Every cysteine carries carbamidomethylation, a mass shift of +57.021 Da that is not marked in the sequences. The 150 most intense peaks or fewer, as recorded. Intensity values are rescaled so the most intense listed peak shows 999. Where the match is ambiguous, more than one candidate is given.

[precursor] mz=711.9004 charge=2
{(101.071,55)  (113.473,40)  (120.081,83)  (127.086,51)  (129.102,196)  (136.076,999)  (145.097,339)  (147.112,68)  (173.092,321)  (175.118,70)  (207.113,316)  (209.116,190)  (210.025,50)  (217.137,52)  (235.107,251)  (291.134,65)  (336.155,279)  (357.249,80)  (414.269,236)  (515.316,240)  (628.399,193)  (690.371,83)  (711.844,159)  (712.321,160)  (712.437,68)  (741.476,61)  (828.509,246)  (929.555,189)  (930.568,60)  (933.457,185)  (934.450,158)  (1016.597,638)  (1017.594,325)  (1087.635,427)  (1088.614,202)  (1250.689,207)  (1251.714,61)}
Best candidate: TAYASTSILTGPLK
Est. probability: 99%
Elemental formula: C64H107N15O21 | Monoisotopic mass: 1421.7766 Da | Cleavage: one end was not made by the enzyme
Peak annotations: 147.112 -> y1 | 357.249 -> y3 | 414.269 -> y4 | 515.316 -> y5 | 628.399 -> y6 | 741.476 -> y7 | 828.509 -> y8 | 929.555 -> y9 | 1016.597 -> y10 | 1087.635 -> y11 | 1250.689 -> y12 | 173.092 -> b2 | 336.155 -> b3 | 129.102 -> y1-H2O | 145.097 -> a2 | 207.113 -> int. AY-CO | 235.107 -> int. AY | 136.076 -> immonium Y | 1017.594 -> y10 iso1

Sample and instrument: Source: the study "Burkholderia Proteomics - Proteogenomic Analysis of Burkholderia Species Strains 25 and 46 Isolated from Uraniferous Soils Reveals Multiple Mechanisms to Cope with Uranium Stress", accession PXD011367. The specimen is from Burkholderia sp. H5.7(2011). The sample: strain: SRS-46; genome: SAMN08567954; material: cells; treatment: untreated (no uranium); dose: 0 µM uranium; time: 1 day; medium: 4 M medium with 0.04% yeast extract. Peptides were generated by digestion with trypsin. MS/MS acquired on Q Exactive.